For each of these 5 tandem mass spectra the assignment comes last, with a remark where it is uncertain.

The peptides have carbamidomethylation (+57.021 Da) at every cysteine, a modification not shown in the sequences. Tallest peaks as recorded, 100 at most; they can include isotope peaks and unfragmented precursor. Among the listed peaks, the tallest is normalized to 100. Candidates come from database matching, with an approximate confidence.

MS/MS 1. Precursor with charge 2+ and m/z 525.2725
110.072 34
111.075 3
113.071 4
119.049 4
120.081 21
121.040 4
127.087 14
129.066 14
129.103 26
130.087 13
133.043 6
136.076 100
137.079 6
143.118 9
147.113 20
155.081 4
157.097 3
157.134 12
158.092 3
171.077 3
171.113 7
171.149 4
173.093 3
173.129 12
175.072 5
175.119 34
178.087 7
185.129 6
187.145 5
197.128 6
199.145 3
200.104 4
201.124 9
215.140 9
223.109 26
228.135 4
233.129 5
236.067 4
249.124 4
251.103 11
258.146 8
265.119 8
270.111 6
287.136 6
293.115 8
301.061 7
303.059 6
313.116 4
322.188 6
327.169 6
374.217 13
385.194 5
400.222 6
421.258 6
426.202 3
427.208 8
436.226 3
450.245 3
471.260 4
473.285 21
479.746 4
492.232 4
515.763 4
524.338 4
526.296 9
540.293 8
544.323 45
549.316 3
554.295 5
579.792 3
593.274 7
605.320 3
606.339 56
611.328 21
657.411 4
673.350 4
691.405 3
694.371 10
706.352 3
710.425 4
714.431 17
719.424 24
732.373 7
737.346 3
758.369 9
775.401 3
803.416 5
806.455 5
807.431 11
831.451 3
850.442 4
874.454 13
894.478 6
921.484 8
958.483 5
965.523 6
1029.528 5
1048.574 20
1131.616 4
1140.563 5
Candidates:
  AGN(deam)SIGQVFR (99%)
Fragment matches: 606.339 y5, 175.119 y1, 719.424 y6, 120.081 imm. F, 129.066 b2, 921.484 y8, 322.188 y2, 421.258 y3, 806.455 y7, 313.116 b4-H2O, 549.316 y4, 426.202 b5-H2O, 158.092 y1-NH3

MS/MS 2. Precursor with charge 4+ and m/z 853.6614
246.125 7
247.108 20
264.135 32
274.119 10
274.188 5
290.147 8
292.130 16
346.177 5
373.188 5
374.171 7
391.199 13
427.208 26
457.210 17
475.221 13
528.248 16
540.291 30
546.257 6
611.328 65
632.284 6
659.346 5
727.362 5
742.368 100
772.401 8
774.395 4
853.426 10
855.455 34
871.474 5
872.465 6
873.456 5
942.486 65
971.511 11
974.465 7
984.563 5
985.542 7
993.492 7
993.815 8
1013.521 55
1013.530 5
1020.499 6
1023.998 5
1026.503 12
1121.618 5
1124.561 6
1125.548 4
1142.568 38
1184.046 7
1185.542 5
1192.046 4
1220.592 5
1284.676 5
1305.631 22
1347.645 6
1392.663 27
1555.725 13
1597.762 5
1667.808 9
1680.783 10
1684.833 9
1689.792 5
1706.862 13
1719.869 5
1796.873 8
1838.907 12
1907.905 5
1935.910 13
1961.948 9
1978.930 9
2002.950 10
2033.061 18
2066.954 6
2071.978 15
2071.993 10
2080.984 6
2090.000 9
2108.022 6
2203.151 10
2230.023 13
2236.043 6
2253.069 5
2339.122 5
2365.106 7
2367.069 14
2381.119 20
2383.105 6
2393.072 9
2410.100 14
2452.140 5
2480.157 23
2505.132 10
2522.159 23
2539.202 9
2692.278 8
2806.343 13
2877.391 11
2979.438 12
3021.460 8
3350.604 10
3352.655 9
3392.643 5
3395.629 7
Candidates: unknown

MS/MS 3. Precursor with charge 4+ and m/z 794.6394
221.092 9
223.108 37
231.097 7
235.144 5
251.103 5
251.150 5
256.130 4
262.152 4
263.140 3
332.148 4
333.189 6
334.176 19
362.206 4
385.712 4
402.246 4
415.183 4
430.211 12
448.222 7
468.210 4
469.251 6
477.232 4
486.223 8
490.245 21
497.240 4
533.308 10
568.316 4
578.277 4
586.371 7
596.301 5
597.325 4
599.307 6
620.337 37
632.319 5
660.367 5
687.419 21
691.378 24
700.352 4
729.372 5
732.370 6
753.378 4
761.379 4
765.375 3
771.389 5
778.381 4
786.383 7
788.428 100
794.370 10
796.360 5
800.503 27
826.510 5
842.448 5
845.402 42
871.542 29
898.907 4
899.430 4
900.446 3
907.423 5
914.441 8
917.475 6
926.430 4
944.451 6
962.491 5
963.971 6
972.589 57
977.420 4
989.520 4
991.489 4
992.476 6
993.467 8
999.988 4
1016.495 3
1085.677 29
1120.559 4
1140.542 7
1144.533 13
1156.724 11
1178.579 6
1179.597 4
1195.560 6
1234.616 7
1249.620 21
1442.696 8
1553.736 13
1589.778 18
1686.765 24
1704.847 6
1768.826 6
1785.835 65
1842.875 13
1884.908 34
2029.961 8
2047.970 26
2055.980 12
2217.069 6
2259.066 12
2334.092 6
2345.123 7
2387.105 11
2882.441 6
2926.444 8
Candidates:
  SYGK(carb)IHLFMGGVGNDGHIAFNEPASSLASR (90%)
Fragment matches: 788.428 y8, 1785.835 y17, 620.337 y6, 223.108 a2, 691.378 y7, 1249.620 y12, 1842.875 y18, 2055.980 y21, 2259.066 b21, 533.308 y5, 1234.616 b11, 1768.826 y17-NH3, 1178.579 y11, 2334.092 y23, 963.971 b18(2+), 917.475 y9, 333.189 y3, 251.103 b2, 729.372 b6, 771.389 y8-NH3, 842.448 b7, 907.423 b17(2+), 989.520 b8, 1120.559 b9, 385.712 y8-H2O(2+), 999.988 y20(2+), 256.130 int PAS, 991.489 y20-NH3(2+), 262.152 y2, 898.907 b17-NH3(2+), 900.446 y9-NH3

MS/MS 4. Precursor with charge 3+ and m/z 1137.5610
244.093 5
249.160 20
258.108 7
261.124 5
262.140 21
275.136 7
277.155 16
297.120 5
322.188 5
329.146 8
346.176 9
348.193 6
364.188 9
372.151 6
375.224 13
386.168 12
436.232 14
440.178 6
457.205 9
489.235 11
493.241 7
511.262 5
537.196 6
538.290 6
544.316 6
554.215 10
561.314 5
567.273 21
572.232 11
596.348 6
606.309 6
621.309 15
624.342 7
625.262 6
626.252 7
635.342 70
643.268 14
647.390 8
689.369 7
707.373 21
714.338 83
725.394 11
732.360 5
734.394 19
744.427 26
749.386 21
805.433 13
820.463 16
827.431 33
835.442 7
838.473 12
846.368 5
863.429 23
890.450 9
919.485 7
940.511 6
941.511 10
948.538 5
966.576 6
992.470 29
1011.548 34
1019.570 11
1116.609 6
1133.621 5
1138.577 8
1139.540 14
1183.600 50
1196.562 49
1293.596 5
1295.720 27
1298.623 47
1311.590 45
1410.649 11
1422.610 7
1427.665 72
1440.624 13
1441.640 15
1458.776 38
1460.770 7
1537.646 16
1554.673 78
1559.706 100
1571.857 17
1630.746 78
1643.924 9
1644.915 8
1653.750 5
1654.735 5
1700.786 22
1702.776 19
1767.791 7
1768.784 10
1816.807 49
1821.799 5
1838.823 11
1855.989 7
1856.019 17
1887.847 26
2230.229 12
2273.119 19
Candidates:
  YLSFLTLKPTMYIANVNEDGFENNPYLDK isolated at M+1 (99%)
Fragment matches: 1554.673 y13, 635.342 y5, 1196.562 y10, 1311.590 y11, 1458.776 b12, 992.470 y8, 1295.720 b11, 863.429 y7, 707.373 b6-H2O, 749.386 y6, 262.140 y2, 249.160 a2, 1856.019 b16, 1571.857 b13, 277.155 b2, 820.463 b7-H2O, 1537.646 y13-NH3, 1139.540 y9, 375.224 y3, 1440.624 y12, 838.473 b7, 489.235 int PYLD, 725.394 b6, 1838.823 y16, 1768.784 y15+i, 346.176 b3-H2O, 364.188 b3, 457.205 int NVNE, 493.241 b4-H2O, 624.342 b5, 1767.791 y15, 1422.610 y12-H2O, 538.290 y4, 348.193 int LSF, 966.576 b8, 596.348 a5, 1653.750 y14, 511.262 b4, 261.124 int PY, 1821.799 y16-NH3, 732.360 y6-NH3, 244.093 int NE

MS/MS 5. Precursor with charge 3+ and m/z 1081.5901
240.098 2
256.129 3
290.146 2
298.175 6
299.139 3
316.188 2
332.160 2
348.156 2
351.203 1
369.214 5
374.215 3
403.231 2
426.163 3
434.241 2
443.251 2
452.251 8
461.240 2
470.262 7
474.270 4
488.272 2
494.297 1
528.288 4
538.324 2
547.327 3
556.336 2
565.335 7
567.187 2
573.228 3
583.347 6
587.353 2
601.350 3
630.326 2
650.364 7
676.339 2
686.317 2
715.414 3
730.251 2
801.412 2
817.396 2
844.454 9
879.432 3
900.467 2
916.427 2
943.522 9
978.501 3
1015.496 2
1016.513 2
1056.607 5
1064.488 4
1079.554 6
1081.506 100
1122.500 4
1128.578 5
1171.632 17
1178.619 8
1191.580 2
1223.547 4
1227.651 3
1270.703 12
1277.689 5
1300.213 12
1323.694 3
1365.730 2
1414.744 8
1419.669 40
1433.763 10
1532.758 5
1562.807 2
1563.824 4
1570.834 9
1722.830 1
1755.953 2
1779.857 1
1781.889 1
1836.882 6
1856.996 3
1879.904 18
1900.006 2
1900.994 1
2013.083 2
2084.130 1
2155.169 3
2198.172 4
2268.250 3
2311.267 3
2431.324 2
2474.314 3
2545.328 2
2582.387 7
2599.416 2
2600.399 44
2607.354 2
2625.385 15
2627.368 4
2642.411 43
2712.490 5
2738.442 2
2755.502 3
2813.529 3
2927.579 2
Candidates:
  TLTATLPAYLNALTGK(carb)GVHVVTVNDYLAQR (70%)
Fragment matches: 2642.411 y24, 2625.385 y24-NH3, 1570.834 y14, 1414.744 y12, 1178.619 y10, 470.262 b5-H2O, 650.364 y5, 1079.554 y9, 583.347 b6-H2O, 298.175 b3-H2O, 369.214 b4-H2O, 1277.689 y11, 2198.172 y20, 879.432 y7, 374.215 y3, 2474.314 y22, 2755.502 y25, 978.501 y8, 2311.267 y21, 1900.006 y17, 630.326 int PAYLNA, 488.272 b5, 316.188 b3, 332.160 int PAY, 2013.083 y18, 2738.442 b26-H2O, 2927.579 y27, 1900.994 y17+i, 2084.130 y19

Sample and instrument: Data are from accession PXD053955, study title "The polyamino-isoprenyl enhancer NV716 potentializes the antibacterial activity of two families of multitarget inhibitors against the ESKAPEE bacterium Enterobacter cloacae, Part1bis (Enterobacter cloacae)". The sample derives from Enterobacter cloacae. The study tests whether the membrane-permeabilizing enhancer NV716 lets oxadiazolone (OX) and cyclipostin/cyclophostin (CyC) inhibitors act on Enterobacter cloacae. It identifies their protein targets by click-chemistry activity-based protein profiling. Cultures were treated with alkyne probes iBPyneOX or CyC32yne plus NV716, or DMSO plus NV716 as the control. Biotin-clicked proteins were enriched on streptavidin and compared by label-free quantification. The proteins had been digested by trypsin. Run on Q Exactive Plus. Where isotope peaks gave a fragment's charge, it was converted to its singly charged m/z.